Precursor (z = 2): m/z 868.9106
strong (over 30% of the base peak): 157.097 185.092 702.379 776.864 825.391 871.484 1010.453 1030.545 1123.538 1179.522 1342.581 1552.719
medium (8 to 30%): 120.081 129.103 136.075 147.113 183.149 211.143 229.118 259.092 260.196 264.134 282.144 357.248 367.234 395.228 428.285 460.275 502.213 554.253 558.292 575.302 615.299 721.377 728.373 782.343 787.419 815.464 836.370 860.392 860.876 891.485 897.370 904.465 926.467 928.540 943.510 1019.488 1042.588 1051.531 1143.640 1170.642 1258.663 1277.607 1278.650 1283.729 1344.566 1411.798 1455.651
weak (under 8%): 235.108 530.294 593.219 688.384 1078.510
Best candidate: SPPLYC(+57.02)DSEIDAELK (0.99)
Chemical formula: C75H117N17O28S | Monoisotopic mass: 1735.7975 Da | Precursor mass error: +5.3 ppm | Share of listed intensity explained: 47% | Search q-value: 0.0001 | Taxon: Homo sapiens | Cleavage: one end was not made by the enzyme
Explained peaks: y(1) at 147.11, y(2) at 260.20, y(4) at 460.28, y(5) at 575.30, y(6) at 688.38, y(8) at 904.47, y(9) at 1019.49, y(10) at 1179.52, y(11) at 1342.58, y(13) at 1552.72, y(13)²⁺ at 776.86, y(14)²⁺ at 825.39, b(2) at 185.09, b(3) at 282.14, b(4) at 395.23, b(5) at 558.29, y(1)-H2O at 129.10, b(3)-H2O at 264.13, a(2) at 157.10, a(4) at 367.23, a(5) at 530.29, prec-NH3²⁺ at 860.39, int(PL-CO) at 183.15, int(PL) at 211.14, int(ID) at 229.12, imm. Y at 136.08

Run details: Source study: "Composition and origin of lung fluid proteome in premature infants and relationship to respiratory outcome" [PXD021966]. organism=Homo sapiens. Recorded for this sample: material: tracheal aspirate; clinical group: intubated premature infant with lung injury. Protein digestion was performed with trypsin. The instrument in this experiment was Q Exactive; ions were fragmented by HCD.